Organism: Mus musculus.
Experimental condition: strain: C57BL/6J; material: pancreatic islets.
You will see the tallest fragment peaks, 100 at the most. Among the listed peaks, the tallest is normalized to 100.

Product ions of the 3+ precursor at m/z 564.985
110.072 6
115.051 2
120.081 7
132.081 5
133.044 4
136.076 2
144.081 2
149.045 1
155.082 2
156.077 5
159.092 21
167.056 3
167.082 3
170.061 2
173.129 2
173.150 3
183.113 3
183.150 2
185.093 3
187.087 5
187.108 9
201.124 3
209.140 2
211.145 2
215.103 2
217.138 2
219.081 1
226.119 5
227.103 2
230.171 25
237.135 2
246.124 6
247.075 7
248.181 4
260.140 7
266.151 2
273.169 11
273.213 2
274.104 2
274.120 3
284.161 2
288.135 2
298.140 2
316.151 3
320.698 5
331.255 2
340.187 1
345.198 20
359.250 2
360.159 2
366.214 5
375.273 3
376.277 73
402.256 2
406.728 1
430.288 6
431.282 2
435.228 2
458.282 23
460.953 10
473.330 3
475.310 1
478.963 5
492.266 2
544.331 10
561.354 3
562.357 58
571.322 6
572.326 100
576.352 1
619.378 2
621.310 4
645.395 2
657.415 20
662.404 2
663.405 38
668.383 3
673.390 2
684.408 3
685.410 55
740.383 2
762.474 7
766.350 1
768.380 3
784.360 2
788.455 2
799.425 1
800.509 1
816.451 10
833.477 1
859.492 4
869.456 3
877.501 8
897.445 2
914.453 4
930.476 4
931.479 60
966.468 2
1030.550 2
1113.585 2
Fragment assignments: 159.092 is imm. W, 173.129 is internal VT-CO, 183.113 is internal VT-H2O, 187.108 is internal N(+0.98)V-CO, 201.124 is internal VT, 215.103 is internal N(+0.98)V, 219.081 is internal MN(+0.98)-CO, 230.171 is tag ion, 247.075 is internal MN(+0.98), 260.140 is internal TW-CO, 273.169 is y2-NH3++, 288.135 is internal TW, 298.140 is internal N(+0.98)VT-H2O, 316.151 is internal N(+0.98)VT, 345.198 is b1+, 359.250 is y1-NH3+, 360.159 is internal LMN(+0.98), 376.277 is y1+, 430.288 is a2+, 458.282 is b2+, 544.331 is a3+, 562.357 is y2+, 572.326 is b3+, 645.395 is y3-H2O+, 657.415 is a4+, 663.405 is y3+, 668.383 is b4-NH3+, 685.410 is b4+, 762.474 is y4+, 788.455 is a5+, 799.425 is b5-NH3+, 816.451 is b5+, 859.492 is y5-H2O+, 877.501 is y5+, 914.453 is b6-NH3+, 931.479 is b6+, 1030.550 is b7+, 1113.585 is b8-H2O+
Interpretation: (+229.16)-DLNLMN(+0.98)VTWK(+229.16)
ID confidence: 0.99
Other contenders: none
Chemical formula: C71[13C]8H127N15[15N]2O21S
Monoisotopic mass: 1691.9322 Da
Backbone bonds with an ion: 9 of 9
Protein match: Embigin (Emb, P21995)
Location: 96-105
Precursor neutral mass: 1691.933 Da
Residues whose order the peaks leave open: none